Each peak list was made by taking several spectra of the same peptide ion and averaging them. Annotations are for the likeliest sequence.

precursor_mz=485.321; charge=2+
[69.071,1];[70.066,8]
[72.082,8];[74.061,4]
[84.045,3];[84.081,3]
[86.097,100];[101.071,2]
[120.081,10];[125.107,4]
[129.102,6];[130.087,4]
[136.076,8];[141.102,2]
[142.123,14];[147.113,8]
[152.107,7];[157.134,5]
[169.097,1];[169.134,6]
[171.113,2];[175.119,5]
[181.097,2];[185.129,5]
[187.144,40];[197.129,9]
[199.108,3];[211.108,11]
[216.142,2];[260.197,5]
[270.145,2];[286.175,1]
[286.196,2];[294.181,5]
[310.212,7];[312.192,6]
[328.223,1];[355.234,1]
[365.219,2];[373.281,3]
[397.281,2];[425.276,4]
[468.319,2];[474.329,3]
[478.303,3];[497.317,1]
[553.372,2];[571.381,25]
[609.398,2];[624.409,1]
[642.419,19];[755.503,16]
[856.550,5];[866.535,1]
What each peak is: 147.113 -> y1 +K, 260.197 -> y2 +L, 373.281 -> y3 +L, 474.329 -> y4 +T, 571.381 -> y5 +P, 286.196 -> y5^2, 642.419 -> y6 +A, 755.503 -> y7 +I, 856.550 -> y8 +T, 328.223 -> b3 +LTI, 129.102 -> y1-H2O, 130.087 -> y1-NH3, 553.372 -> y5-H2O, 624.409 -> y6-H2O, 197.129 -> b2-H2O, 310.212 -> b3-H2O, 478.303 -> b5-H2O, 187.144 -> a2, 141.102 -> internal AP-CO, 157.134 -> internal IA-CO, 169.097 -> internal AP, 171.113 -> internal PT-CO, 181.097 -> internal PT-H2O, 185.129 -> internal IA, 199.108 -> internal PT, 270.145 -> internal APT, 286.175 -> internal TIA, 294.181 -> internal PTL-H2O, 312.192 -> internal PTL, 425.276 -> internal PTLL, 70.066 -> Imm-P, 74.061 -> Imm-T, 84.081 -> Imm-K-NH3, 86.097 -> Imm-L/I
Putative IDs: {"LTIAPTLLK": 0.99}
Calculated mass: 968.6270 Da
Share of listed intensity explained: 77%
Bonds covered: 8 of 8
Order not shown by the fragments: none

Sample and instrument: Source organism: Escherichia coli. Tandem mass spectra were obtained by HCD.